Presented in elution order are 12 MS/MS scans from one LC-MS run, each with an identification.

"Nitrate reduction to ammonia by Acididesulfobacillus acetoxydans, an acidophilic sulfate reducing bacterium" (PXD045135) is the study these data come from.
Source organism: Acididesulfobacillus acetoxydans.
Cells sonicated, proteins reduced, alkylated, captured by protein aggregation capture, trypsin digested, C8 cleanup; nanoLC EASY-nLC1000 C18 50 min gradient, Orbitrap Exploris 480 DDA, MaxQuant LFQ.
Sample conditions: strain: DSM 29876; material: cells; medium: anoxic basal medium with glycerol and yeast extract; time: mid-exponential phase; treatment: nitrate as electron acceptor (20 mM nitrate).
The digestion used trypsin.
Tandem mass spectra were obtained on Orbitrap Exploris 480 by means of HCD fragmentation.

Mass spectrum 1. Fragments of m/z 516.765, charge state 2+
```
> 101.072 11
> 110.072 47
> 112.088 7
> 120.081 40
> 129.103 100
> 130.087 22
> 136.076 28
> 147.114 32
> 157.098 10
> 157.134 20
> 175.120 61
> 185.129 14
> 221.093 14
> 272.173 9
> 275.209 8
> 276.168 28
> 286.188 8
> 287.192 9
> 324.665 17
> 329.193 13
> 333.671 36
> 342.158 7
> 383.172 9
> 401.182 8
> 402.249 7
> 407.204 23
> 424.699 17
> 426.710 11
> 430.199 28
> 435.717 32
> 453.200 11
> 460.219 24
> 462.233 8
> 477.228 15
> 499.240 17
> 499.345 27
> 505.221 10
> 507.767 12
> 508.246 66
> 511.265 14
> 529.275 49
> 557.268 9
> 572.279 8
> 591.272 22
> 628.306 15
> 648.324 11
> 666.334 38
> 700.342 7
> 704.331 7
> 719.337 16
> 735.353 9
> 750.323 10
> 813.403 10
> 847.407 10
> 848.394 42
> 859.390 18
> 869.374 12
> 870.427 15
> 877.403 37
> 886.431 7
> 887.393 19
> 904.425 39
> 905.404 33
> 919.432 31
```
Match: IAGYAHESGK
ID confidence: confident
Ions assigned: y1 at 147.114, y5 at 557.268, y6 at 628.306, y8 at 848.394, y8^2 at 424.699, y9 at 919.432, y9^2 at 460.219, b2 at 185.129, y1-18 at 129.103, y1-17 at 130.087, a2 at 157.134, parent-17^2 at 508.246, imm H at 110.072, imm Y at 136.076

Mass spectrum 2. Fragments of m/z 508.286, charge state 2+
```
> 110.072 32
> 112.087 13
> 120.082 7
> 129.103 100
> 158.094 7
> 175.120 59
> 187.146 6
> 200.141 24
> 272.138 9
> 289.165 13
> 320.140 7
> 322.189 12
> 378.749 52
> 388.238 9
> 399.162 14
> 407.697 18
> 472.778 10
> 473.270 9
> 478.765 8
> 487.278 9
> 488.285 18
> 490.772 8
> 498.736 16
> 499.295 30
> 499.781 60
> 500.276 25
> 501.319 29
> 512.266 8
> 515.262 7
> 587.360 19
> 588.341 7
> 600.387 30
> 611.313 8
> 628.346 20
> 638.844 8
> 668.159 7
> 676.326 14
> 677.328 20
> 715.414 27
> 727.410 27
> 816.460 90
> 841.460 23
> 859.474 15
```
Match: SGDRVLVNR
ID confidence: fairly confident
Ions assigned: y1 at 175.120, y2 at 289.165, y3 at 388.238, y4 at 501.319, y5 at 600.387, y6^2 at 378.749, b5 at 515.262, b6 at 628.346, b7 at 727.410, b8 at 841.460, y1-17 at 158.094, y2-17 at 272.138, b4-17 at 399.162, parent-17^2 at 499.781, imm R-17 at 112.087

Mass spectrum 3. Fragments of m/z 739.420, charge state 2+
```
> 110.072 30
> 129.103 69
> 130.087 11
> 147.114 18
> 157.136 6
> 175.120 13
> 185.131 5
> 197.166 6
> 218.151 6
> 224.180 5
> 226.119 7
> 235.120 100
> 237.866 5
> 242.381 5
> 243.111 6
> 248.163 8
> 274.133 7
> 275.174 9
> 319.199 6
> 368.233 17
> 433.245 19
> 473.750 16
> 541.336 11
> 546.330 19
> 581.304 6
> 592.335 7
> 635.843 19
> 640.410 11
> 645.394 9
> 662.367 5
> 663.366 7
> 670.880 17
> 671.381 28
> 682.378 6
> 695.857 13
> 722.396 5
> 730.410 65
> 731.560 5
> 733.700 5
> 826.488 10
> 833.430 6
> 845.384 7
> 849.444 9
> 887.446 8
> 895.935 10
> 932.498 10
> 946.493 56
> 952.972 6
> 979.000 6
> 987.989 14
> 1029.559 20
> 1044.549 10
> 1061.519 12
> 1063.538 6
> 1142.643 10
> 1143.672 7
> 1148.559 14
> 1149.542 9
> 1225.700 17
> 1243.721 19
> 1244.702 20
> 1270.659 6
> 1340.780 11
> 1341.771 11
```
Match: HPTIGNNVVIGTGAK
ID confidence: fairly confident
Ions assigned: y1 at 147.114, y2 at 218.151, y3 at 275.174, y5 at 433.245, y6 at 546.330, y7 at 645.394, y11 at 1029.559, y12 at 1142.643, y13 at 1243.721, y14 at 1340.780, y14^2 at 670.880, b2 at 235.120, b8 at 833.430, b9 at 932.498, y1-18 at 129.103, y1-17 at 130.087, y13-18 at 1225.700, y14-17^2 at 662.367, parent-18^2 at 730.410, imm H at 110.072
Another precursor seems to contribute: KLALDVADNKSDPGEATTAATK, charge 3, m/z 739.39; its peaks: y2 at 248.163, y3 at 319.199, b5 at 541.336, y6 at 592.335, b6 at 640.410, y7 at 663.366, y10 at 946.493, y11 at 1061.519

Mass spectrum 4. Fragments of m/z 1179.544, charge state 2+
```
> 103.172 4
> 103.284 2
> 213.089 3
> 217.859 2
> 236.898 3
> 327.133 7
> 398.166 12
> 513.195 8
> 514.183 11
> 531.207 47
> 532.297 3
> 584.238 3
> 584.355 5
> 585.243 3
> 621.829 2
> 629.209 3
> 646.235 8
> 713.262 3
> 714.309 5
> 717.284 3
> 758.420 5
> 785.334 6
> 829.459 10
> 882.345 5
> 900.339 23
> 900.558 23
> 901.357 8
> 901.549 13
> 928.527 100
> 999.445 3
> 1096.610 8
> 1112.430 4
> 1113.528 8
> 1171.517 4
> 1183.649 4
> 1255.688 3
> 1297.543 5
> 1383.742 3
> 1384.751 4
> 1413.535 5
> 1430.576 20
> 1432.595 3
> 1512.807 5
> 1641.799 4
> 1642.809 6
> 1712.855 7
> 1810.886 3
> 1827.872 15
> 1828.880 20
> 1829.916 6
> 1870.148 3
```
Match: IRSNISSAVPASAEEEADPDNAD
ID confidence: fairly confident
Ions assigned: y5 at 531.207, y6 at 646.235, y14 at 1430.576, b5 at 584.355, b7 at 758.420, b8 at 829.459, b9 at 928.527, b11 at 1096.610, b12 at 1183.649, b14 at 1383.742, b17 at 1712.855, b18 at 1827.872, y5-18 at 513.195, y5-17 at 514.183, y6-17 at 629.209, y14-17 at 1413.535, internal DP at 213.089, internal PDN at 327.133, internal PDNA at 398.166, b14 M+1 at 1384.751, b18 M+1 at 1828.880

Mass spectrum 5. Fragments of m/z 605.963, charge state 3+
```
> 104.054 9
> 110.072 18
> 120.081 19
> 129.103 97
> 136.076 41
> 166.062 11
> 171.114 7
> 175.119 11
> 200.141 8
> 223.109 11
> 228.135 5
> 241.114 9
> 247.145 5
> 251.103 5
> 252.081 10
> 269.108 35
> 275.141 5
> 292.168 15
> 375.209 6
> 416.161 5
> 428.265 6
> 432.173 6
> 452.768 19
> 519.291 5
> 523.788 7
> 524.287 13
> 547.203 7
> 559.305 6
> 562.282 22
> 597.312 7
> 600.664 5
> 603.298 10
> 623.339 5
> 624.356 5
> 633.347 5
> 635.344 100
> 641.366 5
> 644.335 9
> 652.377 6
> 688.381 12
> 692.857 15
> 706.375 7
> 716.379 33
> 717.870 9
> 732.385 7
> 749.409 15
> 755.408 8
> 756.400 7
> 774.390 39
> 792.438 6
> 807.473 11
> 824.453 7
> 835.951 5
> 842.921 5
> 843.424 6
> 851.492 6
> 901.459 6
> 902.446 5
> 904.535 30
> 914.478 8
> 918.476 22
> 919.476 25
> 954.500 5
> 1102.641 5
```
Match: MHYDPLFYPYASRR
ID confidence: fairly confident
Ions assigned: y1 at 175.119, y6 at 749.409, y6^2 at 375.209, y10^2 at 635.344, y11^2 at 692.857, y12^2 at 774.390, y13^2 at 842.921, y13^3 at 562.282, b2 at 269.108, b3 at 432.173, b4 at 547.203, y6-17 at 732.385, a2 at 241.114, internal HYD at 416.161, imm M at 104.054, imm H at 110.072, imm F at 120.081, imm Y at 136.076, y13^2 M+1 at 843.424
Another precursor seems to contribute: M[Oxidation]RIEGIPTPYLDRLK, charge 3, m/z 606.68; its peaks: b5 at 603.298, b6 at 716.379, y6 at 807.473, y7 at 904.535, b8 at 914.478

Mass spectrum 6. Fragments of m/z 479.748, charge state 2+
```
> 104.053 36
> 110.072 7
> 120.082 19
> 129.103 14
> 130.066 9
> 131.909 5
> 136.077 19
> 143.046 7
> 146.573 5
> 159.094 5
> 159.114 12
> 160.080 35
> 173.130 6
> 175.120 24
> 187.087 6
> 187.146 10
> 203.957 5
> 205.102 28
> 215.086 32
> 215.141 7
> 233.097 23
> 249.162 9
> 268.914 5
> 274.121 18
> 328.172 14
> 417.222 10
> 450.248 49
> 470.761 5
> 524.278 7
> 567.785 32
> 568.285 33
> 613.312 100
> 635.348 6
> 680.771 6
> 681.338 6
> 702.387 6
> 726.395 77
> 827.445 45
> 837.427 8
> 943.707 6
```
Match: MTLYGFAR
ID confidence: confident
Ions assigned: y1 at 175.120, y4 at 450.248, y5 at 613.312, y6 at 726.395, y7 at 827.445, b2 at 233.097, b2-18 at 215.086, b3-18 at 328.172, a2 at 205.102, internal TL-28 at 187.146, internal TL at 215.141, imm M at 104.053, imm F at 120.082, imm Y at 136.077

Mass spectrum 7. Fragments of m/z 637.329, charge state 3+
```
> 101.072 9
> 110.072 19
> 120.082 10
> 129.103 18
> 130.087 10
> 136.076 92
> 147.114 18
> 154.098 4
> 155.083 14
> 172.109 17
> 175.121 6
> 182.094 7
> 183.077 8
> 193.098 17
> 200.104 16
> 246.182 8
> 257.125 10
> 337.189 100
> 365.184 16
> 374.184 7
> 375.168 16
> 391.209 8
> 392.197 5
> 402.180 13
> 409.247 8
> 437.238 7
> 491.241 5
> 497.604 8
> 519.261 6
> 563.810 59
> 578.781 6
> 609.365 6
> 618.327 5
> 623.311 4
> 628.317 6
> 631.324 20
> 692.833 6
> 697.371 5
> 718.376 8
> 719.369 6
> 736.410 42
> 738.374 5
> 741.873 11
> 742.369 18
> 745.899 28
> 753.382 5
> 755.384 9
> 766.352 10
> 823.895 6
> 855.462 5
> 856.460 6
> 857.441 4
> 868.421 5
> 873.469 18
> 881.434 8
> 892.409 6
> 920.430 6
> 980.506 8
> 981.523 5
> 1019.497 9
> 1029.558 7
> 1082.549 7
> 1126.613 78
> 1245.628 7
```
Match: [Gln->pyro-Glu]-QAGYPNGLPGVHPMVYVK
ID confidence: fairly confident
Ions assigned: y1 at 147.114, y2 at 246.182, y3 at 409.247, y6 at 736.410, y7 at 873.469, y7^2 at 437.238, y9 at 1029.558, y10 at 1126.613, y10^2 at 563.810, b2 at 183.077, y1-18 at 129.103, y1-17 at 130.087, y13-17^2 at 697.371, y14-17^2 at 745.899, b8-18 at 766.352, b10-18 at 920.430, b11-18 at 1019.497, b12-18^2 at 578.781, b14-18^2 at 692.833, b15-18^2 at 742.369, b16-18^2 at 823.895, a2 at 155.083, parent-18^3 at 631.324, internal YPN at 375.168, internal PGVH at 391.209, imm Q at 101.072, imm H at 110.072, imm Y at 136.076

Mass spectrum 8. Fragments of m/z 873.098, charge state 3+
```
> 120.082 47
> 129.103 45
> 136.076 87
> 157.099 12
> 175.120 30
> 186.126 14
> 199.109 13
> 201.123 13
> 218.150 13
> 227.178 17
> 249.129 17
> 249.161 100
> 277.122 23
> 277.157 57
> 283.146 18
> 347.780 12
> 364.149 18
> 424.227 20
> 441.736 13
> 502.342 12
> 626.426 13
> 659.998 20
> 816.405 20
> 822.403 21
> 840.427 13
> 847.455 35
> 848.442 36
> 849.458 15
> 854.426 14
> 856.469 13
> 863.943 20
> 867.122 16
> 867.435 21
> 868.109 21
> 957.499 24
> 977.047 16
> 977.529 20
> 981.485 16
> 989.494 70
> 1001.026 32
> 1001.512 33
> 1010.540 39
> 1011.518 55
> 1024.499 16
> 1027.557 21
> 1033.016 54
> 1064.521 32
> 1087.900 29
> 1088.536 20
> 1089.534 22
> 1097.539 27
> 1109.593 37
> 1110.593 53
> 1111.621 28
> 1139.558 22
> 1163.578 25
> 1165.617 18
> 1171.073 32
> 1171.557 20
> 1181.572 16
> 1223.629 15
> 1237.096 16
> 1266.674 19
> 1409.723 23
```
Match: LYFESPTNQQFVVLENKEM[Oxidation]ER
ID confidence: fairly confident
Ions assigned: y1 at 175.120, y8 at 1064.521, y9 at 1163.578, y11 at 1409.723, y16^2 at 989.494, y17^2 at 1033.016, y18^2 at 1097.539, y19^2 at 1171.073, b2 at 277.157, b3 at 424.227, y16-64^2 at 957.499, y17-17^2 at 1024.499, y18-18^2 at 1088.536, a2 at 249.161, parent-17^3 at 867.435, imm F at 120.082, imm Y at 136.076
Another precursor seems to contribute: TKAVLINSPNNPTGVVYSEETILR, charge 3, m/z 872.48; its peaks: y4 at 502.342, b6 at 626.426, y7 at 847.455, y9 at 1109.593

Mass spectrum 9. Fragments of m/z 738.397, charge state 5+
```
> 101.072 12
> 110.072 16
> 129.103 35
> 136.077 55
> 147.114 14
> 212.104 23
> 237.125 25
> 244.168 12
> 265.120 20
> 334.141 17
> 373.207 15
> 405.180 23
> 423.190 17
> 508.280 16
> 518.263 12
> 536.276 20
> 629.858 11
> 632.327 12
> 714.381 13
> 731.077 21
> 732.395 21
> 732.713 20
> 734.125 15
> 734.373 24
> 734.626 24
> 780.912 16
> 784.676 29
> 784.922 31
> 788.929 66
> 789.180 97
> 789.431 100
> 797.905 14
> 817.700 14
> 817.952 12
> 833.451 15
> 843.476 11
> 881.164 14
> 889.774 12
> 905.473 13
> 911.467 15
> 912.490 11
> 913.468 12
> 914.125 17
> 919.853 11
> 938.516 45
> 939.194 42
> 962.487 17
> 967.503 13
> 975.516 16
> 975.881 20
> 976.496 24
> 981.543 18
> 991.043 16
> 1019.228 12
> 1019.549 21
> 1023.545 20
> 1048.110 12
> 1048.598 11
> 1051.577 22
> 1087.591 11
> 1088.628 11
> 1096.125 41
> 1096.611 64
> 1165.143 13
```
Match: YTSALPNQGDLSLHPIGTGPFMFKEWKKGQVIK
ID confidence: fairly confident
Ions assigned: y1 at 147.114, y4^2 at 244.168, y17^2 at 991.043, y19^2 at 1096.125, y19^3 at 731.077, y22^3 at 843.476, y23^3 at 881.164, y25^3 at 938.516, y27^3 at 1019.228, y28^3 at 1051.577, b2 at 265.120, b4 at 423.190, b5 at 536.276, b15^2 at 797.905, y1-18 at 129.103, y19-17^2 at 1087.591, b3-18 at 334.141, b4-18 at 405.180, b5-18 at 518.263, a2 at 237.125, a5 at 508.280, imm Q at 101.072, imm H at 110.072, imm Y at 136.077

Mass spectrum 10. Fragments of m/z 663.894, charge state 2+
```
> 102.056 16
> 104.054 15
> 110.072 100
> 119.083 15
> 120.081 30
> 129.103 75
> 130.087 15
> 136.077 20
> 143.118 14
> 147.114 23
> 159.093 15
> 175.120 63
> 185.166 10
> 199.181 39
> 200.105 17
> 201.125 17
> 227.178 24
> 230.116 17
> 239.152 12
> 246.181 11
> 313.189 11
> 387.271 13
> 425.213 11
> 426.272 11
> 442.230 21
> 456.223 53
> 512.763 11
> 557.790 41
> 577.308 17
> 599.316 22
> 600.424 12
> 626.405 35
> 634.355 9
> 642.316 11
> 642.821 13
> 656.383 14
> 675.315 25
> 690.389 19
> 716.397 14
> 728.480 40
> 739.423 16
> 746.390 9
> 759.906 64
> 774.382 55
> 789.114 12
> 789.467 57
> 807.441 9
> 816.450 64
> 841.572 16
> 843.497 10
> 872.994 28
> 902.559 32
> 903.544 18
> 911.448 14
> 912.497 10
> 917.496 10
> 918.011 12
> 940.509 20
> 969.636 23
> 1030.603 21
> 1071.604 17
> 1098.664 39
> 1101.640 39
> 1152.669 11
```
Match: VRVEDVLEVLR
ID confidence: fairly confident
Ions assigned: y1 at 175.120, y3 at 387.271, y6 at 728.480, y7 at 843.497, y9 at 1071.604, b5 at 599.316, b8 at 940.509, b10 at 1152.669, b2-17 at 239.152, imm E at 102.056

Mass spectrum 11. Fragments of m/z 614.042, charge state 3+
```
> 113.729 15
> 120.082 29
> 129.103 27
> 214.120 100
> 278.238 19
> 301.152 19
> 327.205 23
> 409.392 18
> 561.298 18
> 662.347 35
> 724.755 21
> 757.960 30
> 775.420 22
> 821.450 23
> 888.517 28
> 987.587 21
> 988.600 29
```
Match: VNLLSNVLVLITGKDNK
ID confidence: fairly confident
Ions assigned: y5 at 561.298, y6 at 662.347, y7 at 775.420, y8 at 888.517, y9 at 987.587, b2 at 214.120, b3 at 327.205, y1-18 at 129.103, internal SNV at 301.152

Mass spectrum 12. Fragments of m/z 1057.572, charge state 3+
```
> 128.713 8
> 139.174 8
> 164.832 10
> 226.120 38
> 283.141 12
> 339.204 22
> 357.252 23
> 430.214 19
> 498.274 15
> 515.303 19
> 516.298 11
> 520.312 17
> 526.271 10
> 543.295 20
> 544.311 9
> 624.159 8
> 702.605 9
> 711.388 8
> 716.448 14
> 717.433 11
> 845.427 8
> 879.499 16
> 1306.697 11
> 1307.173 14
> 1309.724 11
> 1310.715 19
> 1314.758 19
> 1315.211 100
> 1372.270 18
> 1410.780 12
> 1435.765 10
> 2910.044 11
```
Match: FGPQLPVAALLSENHWTPYAVYPVYPLK
ID confidence: fairly confident
Ions assigned: y3 at 357.252, y4 at 520.312, y6 at 716.448, y7 at 879.499, y11 at 1309.724, y12 at 1410.780, b4 at 430.214, b5 at 543.295, b5-17 at 526.271, b13-17 at 1306.697, a5 at 515.303, internal GPQ at 283.141, internal PQL at 339.204